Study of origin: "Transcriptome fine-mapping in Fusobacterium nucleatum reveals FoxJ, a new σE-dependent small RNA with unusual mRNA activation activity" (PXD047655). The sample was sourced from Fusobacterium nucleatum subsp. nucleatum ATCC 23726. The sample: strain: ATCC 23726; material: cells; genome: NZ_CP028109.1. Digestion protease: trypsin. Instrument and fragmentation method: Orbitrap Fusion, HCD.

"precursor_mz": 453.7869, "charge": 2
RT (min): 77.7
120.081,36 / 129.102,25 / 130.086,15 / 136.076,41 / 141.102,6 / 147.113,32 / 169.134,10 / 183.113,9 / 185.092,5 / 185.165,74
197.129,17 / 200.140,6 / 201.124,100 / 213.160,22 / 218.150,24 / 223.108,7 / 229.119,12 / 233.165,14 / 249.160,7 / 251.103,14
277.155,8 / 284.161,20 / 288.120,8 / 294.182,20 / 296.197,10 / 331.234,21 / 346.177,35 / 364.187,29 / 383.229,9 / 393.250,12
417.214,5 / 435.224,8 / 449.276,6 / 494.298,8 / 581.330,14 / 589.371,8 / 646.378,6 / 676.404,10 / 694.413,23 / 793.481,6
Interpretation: IVLSYLAK [99%]
Modifications: none
Theoretical neutral mass: 905.5586 Da
Error: +0.7 ppm
Intensity explained: 71%
Protein: Uncharacterized protein (HMPREF0397_0777, D5RC42)
Position in protein: 304-311
Protein's organism: Fusobacterium nucleatum
Neutral mass: 905.559 Da
Order taken from the database: none
Ion assignments: y1 (147.113); y2 (218.150); y3 (331.234); y4 (494.298); y5 (581.330); y6 (694.413); y7 (793.481); b2 (213.160); y1-H2O (129.102); y1-NH3 (130.086); y2-H2O (200.140); y2-NH3 (201.124); y6-H2O (676.404); a2 (185.165); internal-SY-CO (223.108); internal-YL-CO (249.160); internal-SY (251.103); internal-YL (277.155); internal-LSY-H2O (346.177); internal-LSY (364.187); internal-SYLA (435.224); immonium Y (136.076)